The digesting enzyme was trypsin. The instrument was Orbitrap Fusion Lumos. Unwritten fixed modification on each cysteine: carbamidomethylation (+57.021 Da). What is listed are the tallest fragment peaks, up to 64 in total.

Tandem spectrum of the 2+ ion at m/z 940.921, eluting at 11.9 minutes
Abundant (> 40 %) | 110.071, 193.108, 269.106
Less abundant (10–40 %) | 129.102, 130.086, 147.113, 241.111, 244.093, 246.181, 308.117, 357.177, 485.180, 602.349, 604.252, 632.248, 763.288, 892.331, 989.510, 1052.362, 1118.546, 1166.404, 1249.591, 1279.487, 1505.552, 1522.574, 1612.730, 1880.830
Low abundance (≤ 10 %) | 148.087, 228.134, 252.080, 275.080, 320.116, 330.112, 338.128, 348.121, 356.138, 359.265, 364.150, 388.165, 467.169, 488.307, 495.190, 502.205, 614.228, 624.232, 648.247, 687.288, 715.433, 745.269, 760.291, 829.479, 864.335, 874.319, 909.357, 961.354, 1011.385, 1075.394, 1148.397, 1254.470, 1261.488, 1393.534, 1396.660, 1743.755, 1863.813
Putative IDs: {"HMSEFMECNLNELVK": "99%"}
Modifications: only the fixed ones; Molecular formula: C79H125N21O26S3; Theoretical neutral mass: 1879.8267 Da; Matched intensity: 79%; Bonds covered: 13 of 14; Observed mass: 1879.827 Da; Order not fixed by the main ion series: H1-M2
Matched peaks: 147.113 -> y1 | 246.181 -> y2 | 359.265 -> y3 | 488.307 -> y4 | 602.349 -> y5 | 715.433 -> y6 | 829.479 -> y7 | 989.510 -> y8 | 1118.546 -> y9 | 1249.591 -> y10 | 1396.660 -> y11 | 1612.730 -> y13 | 269.106 -> b2 | 356.138 -> b3 | 485.180 -> b4 | 632.248 -> b5 | 763.288 -> b6 | 892.331 -> b7 | 1052.362 -> b8 | 1166.404 -> b9 | 1279.487 -> b10 | 1393.534 -> b11 | 1522.574 -> b12 | 129.102 -> y1-18 | 130.086 -> y1-17 | 338.128 -> b3-18 | 467.169 -> b4-18 | 874.319 -> b7-18 | 1148.397 -> b9-18 | 1261.488 -> b10-18 | 1505.552 -> b12-17 | 241.111 -> a2 | 604.252 -> a5 | 864.335 -> a7 | 1880.830 -> p | 228.134 -> NL internal | 244.093 -> NE internal | 275.080 -> CN internal | 330.112 -> MSE-18 internal | 348.121 -> MSE internal | 357.177 -> LNE internal | 364.150 -> SEF internal | 388.165 -> CNL internal | 495.190 -> MSEF internal | 502.205 -> CNLN internal | 110.071 -> H immonium